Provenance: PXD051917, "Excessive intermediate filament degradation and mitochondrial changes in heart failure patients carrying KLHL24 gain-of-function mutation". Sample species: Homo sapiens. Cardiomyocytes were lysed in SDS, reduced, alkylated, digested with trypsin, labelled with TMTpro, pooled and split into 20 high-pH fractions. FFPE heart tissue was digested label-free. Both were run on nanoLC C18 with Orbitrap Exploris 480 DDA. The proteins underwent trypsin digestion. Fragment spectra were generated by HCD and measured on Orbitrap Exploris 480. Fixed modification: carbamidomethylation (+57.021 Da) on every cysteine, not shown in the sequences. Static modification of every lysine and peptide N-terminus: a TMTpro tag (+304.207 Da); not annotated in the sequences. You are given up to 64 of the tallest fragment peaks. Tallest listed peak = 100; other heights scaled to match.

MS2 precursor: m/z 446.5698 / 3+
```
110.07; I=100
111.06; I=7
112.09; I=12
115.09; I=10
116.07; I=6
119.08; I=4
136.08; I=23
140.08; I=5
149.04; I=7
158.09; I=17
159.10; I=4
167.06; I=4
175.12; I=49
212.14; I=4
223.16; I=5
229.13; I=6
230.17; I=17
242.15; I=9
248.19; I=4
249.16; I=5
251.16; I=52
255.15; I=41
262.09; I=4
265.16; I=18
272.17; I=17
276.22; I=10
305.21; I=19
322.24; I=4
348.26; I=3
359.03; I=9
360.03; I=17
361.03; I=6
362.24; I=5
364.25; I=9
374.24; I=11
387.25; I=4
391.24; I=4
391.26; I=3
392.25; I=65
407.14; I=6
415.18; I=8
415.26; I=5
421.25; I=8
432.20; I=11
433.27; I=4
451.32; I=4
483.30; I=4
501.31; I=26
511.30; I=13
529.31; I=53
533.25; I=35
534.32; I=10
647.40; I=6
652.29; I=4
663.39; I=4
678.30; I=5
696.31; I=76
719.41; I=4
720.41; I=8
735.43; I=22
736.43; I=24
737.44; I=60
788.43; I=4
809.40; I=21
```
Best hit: SHIYTCPR
Certainty: almost certain
PTMs: only the fixed ones
Calculated mass: 1336.6882 Da
Intensity explained: 61%
Bond coverage: 7 of 7
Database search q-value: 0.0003
Observed mass: 1336.688 Da
Order taken from the database: none
Annotated peaks: 175.12 is y1, 272.17 is y2, 432.20 is y3, 533.25 is y4, 696.31 is y5, 809.40 is y6, 392.25 is b1, 529.31 is b2, 265.16 is b2++, 158.09 is y1-NH3, 255.15 is y2-NH3, 415.18 is y3-NH3, 678.30 is y5-H2O, 511.30 is b2-H2O, 364.25 is a1, 501.31 is a2, 262.09 is int TC, 110.07 is Imm-H, 112.09 is Imm-R-NH3, 136.08 is Imm-Y, 305.21 is intact tag